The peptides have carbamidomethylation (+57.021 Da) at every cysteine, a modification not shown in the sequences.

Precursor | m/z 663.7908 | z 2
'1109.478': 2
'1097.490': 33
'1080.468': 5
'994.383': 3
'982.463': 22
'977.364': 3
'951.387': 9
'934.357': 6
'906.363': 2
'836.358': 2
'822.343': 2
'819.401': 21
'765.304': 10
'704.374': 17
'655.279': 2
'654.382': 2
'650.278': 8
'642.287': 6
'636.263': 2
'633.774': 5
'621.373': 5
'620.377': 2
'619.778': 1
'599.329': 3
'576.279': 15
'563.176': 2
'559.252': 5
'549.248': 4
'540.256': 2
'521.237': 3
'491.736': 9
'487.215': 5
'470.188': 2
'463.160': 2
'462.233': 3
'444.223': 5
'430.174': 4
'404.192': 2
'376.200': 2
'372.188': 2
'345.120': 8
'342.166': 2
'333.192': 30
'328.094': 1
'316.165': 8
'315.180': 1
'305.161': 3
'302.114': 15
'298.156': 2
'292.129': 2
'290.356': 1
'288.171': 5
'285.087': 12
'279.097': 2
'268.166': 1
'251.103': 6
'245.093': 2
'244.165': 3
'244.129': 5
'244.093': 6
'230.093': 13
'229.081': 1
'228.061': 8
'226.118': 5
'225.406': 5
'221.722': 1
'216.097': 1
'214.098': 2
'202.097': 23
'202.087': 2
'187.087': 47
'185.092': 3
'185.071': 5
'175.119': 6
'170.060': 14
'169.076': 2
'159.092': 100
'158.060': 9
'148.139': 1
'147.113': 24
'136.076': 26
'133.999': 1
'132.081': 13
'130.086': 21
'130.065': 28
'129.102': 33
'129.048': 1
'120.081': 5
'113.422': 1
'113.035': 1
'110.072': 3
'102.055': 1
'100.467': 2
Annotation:
m/z 159.092: imm. W
m/z 1097.490: y8
m/z 129.102: y1-H2O
m/z 333.192: y2
m/z 136.076: imm. Y
m/z 147.113: y1
m/z 202.097: a1
m/z 982.463: y7
m/z 130.086: y1-NH3
m/z 819.401: y6
m/z 704.374: y5
m/z 576.279: y4
m/z 230.093: b1
m/z 491.736: y7++
m/z 345.120: b2
m/z 316.165: y2-NH3
m/z 251.103: int. DY-CO
m/z 244.093: int. NE
m/z 1080.468: y8-NH3
m/z 444.223: y3-H2O
m/z 487.215: int. DKNE
m/z 244.129: int. DK
m/z 559.252: y4-NH3
m/z 549.248: y8++
m/z 430.174: int. NEW
m/z 521.237: int. YDKN
m/z 977.364: b7-NH3
m/z 994.383: b7
m/z 462.233: y3
m/z 279.097: int. DY
m/z 372.188: int. KNE
m/z 655.279: parent-NH3++
m/z 315.180: y2-H2O
m/z 102.055: imm. E
m/z 216.097: int. NE-CO
Leading candidate: [Carbamyl]-WDYDKNEWK (confidence 85%)
Modified residues: carbamylation on the N-terminus; Chemical formula: C61H79N15O19; Precursor error: -0.5 ppm; Intensity explained: 61%; Bonds covered: 8 of 8; Species: Mus musculus; Neutral mass: 1325.567 Da; Residues the ladder does not order: none

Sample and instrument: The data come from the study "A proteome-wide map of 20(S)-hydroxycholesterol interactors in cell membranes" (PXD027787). The analysed material came from Mus musculus. Conditions of this sample: strain: NIH3T3; material: cell lysate; extract: biotinylated 20(S)-hydroxycholesterol probe pulldown. Digestion of the proteins employed trypsin. Fragmented by HCD.